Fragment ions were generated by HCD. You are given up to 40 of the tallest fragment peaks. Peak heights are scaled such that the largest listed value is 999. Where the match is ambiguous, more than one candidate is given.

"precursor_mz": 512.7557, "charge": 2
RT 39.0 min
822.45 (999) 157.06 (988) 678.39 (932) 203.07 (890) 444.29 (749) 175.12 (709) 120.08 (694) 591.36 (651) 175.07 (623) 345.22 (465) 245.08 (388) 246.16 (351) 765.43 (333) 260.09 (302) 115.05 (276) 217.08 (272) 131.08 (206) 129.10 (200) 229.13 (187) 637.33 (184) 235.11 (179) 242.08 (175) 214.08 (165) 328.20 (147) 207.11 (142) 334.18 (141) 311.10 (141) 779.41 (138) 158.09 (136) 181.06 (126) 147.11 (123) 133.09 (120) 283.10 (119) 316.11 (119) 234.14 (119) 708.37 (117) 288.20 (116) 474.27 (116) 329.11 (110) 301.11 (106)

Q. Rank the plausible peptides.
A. SDGSSFVVAR (99%)

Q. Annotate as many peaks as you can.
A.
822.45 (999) [y8] 157.06 (988) [?] 678.39 (932) [y6] 203.07 (890) [b2] 444.29 (749) [y4] 175.12 (709) [y1] 120.08 (694) [Imm-F] 591.36 (651) [y5] 175.07 (623) [a2] 345.22 (465) [y3] 245.08 (388) [?] 246.16 (351) [y2] 765.43 (333) [y7] 260.09 (302) [b3] 115.05 (276) [?] 217.08 (272) [?] 131.08 (206) [?] 129.10 (200) [?] 229.13 (187) [y2-NH3] 637.33 (184) [?] 235.11 (179) [int(SF)] 242.08 (175) [b3-H2O] 214.08 (165) [?] 328.20 (147) [y3-NH3] 207.11 (142) [int(SF-CO)] 334.18 (141) [int(SFV)] 311.10 (141) [?] 779.41 (138) [?] 158.09 (136) [y1-NH3] 181.06 (126) [?] 147.11 (123) [?] 133.09 (120) [?] 283.10 (119) [?] 316.11 (119) [?] 234.14 (119) [?] 708.37 (117) [?] 288.20 (116) [?] 474.27 (116) [?] 329.11 (110) [b4-H2O] 301.11 (106) [?]

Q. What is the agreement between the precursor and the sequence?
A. By calculation the m/z is 512.7565, which means an error of -1.6 ppm.

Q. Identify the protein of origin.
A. Golgi-associated plant pathogenesis-related protein 1 (GLIPR2, Q9H4G4), residues 123 to 132.

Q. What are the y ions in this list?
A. y1, y2, y3, y4, y5, y6, y7 and y8.

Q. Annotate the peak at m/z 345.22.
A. The m/z 345.22 peak is y3, meaning the last 3 residues (VAR), charge 1+.